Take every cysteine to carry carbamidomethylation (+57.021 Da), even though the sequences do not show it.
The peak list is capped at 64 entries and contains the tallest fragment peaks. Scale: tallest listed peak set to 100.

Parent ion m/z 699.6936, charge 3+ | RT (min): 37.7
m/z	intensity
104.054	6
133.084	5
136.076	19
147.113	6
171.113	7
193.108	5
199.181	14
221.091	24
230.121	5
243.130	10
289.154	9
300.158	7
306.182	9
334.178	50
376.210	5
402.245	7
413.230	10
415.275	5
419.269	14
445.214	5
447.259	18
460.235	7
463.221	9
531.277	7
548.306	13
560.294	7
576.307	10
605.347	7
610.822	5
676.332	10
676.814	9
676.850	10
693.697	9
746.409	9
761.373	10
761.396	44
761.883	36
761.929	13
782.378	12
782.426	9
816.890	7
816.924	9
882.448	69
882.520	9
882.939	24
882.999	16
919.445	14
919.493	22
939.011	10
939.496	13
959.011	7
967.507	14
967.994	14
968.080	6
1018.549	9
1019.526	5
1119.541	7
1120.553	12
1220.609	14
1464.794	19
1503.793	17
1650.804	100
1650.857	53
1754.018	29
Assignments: 147.113: y1 | 548.306: y5 | 919.445: y8 | 460.235: y8^2+ | 1018.549: y9 | 560.294: y10^2+ | 1220.609: y11 | 610.822: y11^2+ | 676.332: y12^2+ | 761.396: y14^2+ | 882.448: y16^2+ | 939.011: y17^2+ | 967.507: y18^2+ | 221.091: b2 | 334.178: b3 | 447.259: b4 | 576.307: b5 | 746.409: b7 | 1650.804: b15 | 531.277: y5-17 | 816.890: y15-18^2+ | 959.011: y18-17^2+ | 816.924: b15-18^2+ | 306.182: a3 | 419.269: a4 | 693.697: precursor-18^3+ | 171.113: internal GI | 300.158: internal LEG | 104.054: imm M | 136.076: imm Y
First choice: YGILEGLMTTVHAYTATQK, probability 99%
Chemical formula: C94H149N23O29S | Calculated monoisotopic mass: 2096.0612 Da | Precursor mass error: -1.1 ppm | Bonds covered: 13 of 18 | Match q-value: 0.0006 | Measured neutral mass: 2096.059 Da | Order taken from the database: G6-L7, H12-Y14, A16-Q18

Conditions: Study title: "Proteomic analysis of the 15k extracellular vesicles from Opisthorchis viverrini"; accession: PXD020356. The specimen is from Opisthorchis viverrini. Conditions of this sample: material: extracellular vesicles pelleting at 15,000 g (microvesicles); extract: EV cargo (luminal) proteins. The protein sample was treated with trypsin for digestion. Mass spectrometer: TripleTOF 6600.